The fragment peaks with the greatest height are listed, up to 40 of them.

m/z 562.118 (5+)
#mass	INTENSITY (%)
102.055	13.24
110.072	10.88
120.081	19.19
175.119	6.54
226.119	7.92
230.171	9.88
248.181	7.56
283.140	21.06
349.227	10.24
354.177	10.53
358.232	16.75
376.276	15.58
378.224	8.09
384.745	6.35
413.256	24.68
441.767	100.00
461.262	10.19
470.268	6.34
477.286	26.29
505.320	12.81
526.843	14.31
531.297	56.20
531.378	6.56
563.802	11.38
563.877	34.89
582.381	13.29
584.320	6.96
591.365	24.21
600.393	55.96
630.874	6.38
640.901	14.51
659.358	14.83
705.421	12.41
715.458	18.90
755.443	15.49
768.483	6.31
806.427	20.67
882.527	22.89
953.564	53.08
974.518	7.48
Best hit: [TMT6plex]-AHFGLPSVETEEVEGRPPIGVK[TMT6plex], good
Formula: C121[13C]8H206N30[15N]2O37
Calculated mass: 2805.5431 Da
Peak identities: [(102.055, "E immonium"), (110.072, "H immonium"), (120.081, "F immonium"), (230.171, "intact tag"), (376.276, "y1"), (378.224, "b5++"), (461.262, "b7-H2O++"), (470.268, "b7++"), (526.843, "y8++"), (584.320, "b9++"), (591.365, "y9++"), (640.901, "y10++"), (705.421, "y11++"), (755.443, "b5")]

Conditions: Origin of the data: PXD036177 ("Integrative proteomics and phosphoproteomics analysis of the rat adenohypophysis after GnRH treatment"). Taxon: Rattus norvegicus. Recorded for this sample: material: adenohypophysis; multiplexed conditions: negative control and GnRH (gonadorelin) treated. Proteolysis was carried out with trypsin. The instrument was Q Exactive HF, and the fragmentation method was HCD.